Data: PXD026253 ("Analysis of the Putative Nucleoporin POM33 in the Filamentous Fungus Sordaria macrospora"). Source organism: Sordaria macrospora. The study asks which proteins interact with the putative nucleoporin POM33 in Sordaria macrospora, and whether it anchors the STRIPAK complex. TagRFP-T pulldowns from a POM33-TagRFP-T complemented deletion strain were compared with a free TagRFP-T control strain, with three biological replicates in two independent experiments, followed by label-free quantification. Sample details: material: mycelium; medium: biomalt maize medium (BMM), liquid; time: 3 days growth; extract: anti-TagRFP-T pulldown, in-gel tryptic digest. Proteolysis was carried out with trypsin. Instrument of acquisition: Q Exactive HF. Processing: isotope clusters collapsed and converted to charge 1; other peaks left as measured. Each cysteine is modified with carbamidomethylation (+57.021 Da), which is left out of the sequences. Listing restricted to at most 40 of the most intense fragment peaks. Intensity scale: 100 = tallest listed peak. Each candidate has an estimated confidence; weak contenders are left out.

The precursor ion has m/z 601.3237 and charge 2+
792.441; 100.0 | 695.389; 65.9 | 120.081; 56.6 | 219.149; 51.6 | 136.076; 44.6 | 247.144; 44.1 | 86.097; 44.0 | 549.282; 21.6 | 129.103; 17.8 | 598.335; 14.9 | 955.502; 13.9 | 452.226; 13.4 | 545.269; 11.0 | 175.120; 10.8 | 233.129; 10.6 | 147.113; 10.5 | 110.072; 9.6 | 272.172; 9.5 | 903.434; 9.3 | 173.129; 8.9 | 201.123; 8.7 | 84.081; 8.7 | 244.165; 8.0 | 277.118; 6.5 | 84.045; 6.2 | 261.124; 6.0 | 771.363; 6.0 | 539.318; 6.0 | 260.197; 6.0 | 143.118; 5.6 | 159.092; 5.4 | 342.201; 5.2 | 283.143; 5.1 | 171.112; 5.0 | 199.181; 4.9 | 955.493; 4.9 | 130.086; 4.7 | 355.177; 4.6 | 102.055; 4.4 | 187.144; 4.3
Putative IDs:
  VFYPPPWAPK [99%]
Mods: none | Chemical formula: C63H84N12O12 | Calculated monoisotopic mass: 1200.6332 Da | Precursor error: -0.3 ppm | Bond coverage: 6 of 9 | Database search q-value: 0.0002 | Measured neutral mass: 1200.633 Da | Order taken from the database: V1-F2, P6-A8
Peak identities: 147.113 y1 +K | 244.165 y2 +P | 598.335 y5 +PWA | 695.389 y6 +P | 792.441 y7 +P | 955.502 y8 +Y | 247.144 b2 +VF | 129.103 y1-H2O | 130.086 y1-NH3 | 219.149 a2 | 233.129 YP-CO internal | 261.124 YP internal | 355.177 PWA internal | 549.282 PPPWA internal | 84.081 immonium K-NH3 | 120.081 immonium F | 136.076 immonium Y | 159.092 immonium W